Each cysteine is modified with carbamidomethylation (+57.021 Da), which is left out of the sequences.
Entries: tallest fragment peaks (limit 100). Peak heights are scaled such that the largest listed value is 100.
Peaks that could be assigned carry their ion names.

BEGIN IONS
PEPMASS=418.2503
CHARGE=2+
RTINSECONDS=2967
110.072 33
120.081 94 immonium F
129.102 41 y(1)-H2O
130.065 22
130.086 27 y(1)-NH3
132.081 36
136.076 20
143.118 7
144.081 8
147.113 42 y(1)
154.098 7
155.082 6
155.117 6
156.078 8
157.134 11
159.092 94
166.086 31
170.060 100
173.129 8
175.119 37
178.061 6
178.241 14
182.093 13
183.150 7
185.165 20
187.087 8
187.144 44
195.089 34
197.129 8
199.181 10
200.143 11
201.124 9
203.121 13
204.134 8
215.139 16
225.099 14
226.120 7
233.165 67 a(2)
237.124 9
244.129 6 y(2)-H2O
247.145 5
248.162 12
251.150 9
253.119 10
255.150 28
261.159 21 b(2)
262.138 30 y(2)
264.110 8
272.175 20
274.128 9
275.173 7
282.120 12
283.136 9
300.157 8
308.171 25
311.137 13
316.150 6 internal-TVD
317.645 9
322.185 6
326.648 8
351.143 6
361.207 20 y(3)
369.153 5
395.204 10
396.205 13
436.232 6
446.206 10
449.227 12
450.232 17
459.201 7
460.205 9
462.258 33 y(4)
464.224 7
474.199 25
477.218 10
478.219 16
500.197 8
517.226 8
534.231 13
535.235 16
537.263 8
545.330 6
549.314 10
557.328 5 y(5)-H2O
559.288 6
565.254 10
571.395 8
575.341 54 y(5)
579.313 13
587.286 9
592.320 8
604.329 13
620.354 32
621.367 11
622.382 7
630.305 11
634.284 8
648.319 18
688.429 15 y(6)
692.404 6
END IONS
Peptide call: FLITVDK (confident)
Chemical formula: C40H66N8O11
Precursor error: +1.1 ppm
Intensity explained: 27%
Cleavages seen: 6 of 6
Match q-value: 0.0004
Observed mass: 834.486 Da

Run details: This one is from Moorella thermoacetica ATCC 39073. Protease for the digest: trypsin. Acquisition details: instrument Orbitrap Fusion Lumos, fragmentation HCD.